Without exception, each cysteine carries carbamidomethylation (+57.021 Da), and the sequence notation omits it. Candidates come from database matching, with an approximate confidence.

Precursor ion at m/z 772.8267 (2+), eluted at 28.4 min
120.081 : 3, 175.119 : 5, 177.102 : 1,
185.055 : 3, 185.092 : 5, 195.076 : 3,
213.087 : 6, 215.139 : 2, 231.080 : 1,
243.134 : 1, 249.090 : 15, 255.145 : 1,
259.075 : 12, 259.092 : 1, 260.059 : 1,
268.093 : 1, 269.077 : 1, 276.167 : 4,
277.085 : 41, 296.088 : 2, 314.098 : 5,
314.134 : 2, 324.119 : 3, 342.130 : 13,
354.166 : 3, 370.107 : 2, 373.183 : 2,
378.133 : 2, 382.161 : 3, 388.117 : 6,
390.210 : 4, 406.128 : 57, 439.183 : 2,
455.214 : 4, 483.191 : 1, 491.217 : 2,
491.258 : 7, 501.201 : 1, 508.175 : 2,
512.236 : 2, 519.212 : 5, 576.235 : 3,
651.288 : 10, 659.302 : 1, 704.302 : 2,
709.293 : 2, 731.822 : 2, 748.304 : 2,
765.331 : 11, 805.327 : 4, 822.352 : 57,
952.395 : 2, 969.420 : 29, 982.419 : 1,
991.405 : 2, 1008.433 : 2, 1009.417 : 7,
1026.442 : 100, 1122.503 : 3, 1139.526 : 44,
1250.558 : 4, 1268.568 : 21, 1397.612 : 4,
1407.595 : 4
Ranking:
#1 M(+15.99)EELGFGNCTNTR	high
Theoretical neutral mass: 1543.6395 Da
Precursor mass error: -0.4 ppm
Explained intensity: 90%
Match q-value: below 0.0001
Precursor neutral mass: 1543.639 Da
Residues the ladder does not order: none
Identified fragments: 120.081 immonium F | 175.119 y(1) | 213.087 b(2)-CH4SO | 215.139 internal EL-CO | 243.134 internal EL | 249.090 a(2) | 259.075 b(2)-H2O | 259.092 internal EE | 276.167 y(2) | 277.085 b(2) | 342.130 b(3)-CH4SO | 373.183 y(3)-NH3 | 378.133 a(3) | 388.117 b(3)-H2O | 390.210 y(3) | 406.128 b(3) | 455.214 b(4)-CH4SO | 491.217 a(4) | 491.258 y(4) | 501.201 b(4)-H2O | 512.236 b(5)-CH4SO | 519.212 b(4) | 576.235 b(5) | 651.288 y(5) | 659.302 b(6)-CH4SO | 748.304 y(6)-NH3 | 765.331 y(6) | 805.327 y(7)-NH3 | 822.352 y(7) | 952.395 y(8)-NH3 | 969.420 y(8) | 1008.433 y(9)-H2O | 1009.417 y(9)-NH3 | 1026.442 y(9) | 1122.503 y(10)-NH3 | 1139.526 y(10) | 1250.558 y(11)-H2O | 1268.568 y(11) | 1397.612 y(12)

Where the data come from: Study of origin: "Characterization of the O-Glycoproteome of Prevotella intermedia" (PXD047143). organism=Prevotella intermedia ATCC 25611 = DSM 20706. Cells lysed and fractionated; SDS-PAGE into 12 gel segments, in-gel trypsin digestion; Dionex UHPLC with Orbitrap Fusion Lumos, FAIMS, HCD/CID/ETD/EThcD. Experimental condition: strain: ATCC 25611. The enzyme used for digestion was trypsin. Measurements were performed with Orbitrap Fusion Lumos as the instrument.